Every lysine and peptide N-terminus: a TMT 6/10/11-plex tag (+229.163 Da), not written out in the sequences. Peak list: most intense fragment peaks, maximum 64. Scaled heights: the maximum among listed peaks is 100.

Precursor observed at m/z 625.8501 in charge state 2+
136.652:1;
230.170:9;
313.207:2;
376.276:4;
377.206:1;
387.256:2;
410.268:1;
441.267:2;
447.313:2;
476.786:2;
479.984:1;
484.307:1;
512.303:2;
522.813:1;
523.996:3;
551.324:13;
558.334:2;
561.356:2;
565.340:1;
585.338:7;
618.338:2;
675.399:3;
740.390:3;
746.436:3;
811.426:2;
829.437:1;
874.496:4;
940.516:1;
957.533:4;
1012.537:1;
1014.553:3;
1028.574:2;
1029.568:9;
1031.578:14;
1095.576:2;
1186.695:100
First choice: M(+15.99)QANNAK
ID confidence: 0.90
Modified residues: oxidation on M1; Formula: C46[13C]8H93N13[15N]2O16S; Precursor mass error: +0.2 ppm; Explained intensity: 17%; Bonds covered: 6 of 6; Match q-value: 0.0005
Fragment annotation: 376.276 y1, 447.313 y2, 561.356 y3, 675.399 y4, 746.436 y5, 874.496 y6, 377.206 b1, 441.267 b2-CH4SO, 512.303 b3-CH4SO, 740.390 b5-CH4SO, 811.426 b6-CH4SO, 230.170 tag ion

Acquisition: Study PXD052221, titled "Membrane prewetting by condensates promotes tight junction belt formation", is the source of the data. Derived from Canis lupus familiaris. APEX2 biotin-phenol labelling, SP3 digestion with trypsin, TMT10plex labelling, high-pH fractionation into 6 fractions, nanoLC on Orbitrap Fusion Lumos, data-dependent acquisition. Enzyme: trypsin. These spectra were measured on Orbitrap Fusion Lumos.